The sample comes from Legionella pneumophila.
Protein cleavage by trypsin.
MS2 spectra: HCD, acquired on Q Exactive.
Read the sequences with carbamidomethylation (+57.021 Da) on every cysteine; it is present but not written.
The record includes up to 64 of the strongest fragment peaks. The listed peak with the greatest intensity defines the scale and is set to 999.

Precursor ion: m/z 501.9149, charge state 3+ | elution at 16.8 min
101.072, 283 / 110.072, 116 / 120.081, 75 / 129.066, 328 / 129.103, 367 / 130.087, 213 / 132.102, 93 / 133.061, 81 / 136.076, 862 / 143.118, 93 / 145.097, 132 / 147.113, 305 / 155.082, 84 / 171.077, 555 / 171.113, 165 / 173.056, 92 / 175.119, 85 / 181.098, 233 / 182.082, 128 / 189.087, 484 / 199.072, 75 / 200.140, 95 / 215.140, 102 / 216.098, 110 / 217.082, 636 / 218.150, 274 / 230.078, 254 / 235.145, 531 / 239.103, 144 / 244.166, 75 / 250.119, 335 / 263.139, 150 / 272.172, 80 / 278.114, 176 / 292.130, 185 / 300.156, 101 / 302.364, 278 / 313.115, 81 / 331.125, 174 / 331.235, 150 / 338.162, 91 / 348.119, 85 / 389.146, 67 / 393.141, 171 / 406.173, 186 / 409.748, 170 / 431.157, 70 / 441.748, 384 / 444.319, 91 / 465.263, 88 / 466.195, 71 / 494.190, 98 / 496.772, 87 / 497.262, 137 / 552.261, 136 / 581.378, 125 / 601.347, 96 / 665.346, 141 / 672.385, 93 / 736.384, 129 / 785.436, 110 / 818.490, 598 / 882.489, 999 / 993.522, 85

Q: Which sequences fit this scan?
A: TDNYQPGM[+15.9949]HLLAK, 99%

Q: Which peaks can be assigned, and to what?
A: 101.072 [immonium Q]; 110.072 [immonium H]; 129.103 [y1-H2O]; 130.087 [y1-NH3]; 136.076 [immonium Y]; 147.113 [y1]; 155.082 [internal-PG]; 189.087 [a2]; 199.072 [b2-H2O]; 200.140 [y2-H2O]; 217.082 [b2]; 218.150 [y2]; 230.078 [internal-DN]; 250.119 [internal-NY-CO]; 278.114 [internal-NY]; 292.130 [internal-YQ]; 313.115 [b3-H2O]; 331.125 [b3]; 331.235 [y3]; 393.141 [internal-DNY]; 406.173 [internal-NYQ]; 409.748 [y8-CH4SO++]; 441.748 [y8++]; 444.319 [y4]; 466.195 [a4]; 494.190 [b4]; 497.262 [y9-NH3++]; 552.261 [internal-PGM[+15.9949]HL]; 581.378 [y5]; 665.346 [internal-PGM[+15.9949]HLL]; 785.436 [y7]; 818.490 [y8-CH4SO]; 882.489 [y8]; 993.522 [y9-NH3]

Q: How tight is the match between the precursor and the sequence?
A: Calculated m/z: 501.9135; error: +2.7 ppm.

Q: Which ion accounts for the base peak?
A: At m/z 882.489 the ion is y8, which denotes the last 8 residues (PGMHLLAK), charge 1+.

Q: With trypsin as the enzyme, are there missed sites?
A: None.

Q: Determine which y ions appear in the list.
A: y1, y2, y3, y4, y5, y7 and y8.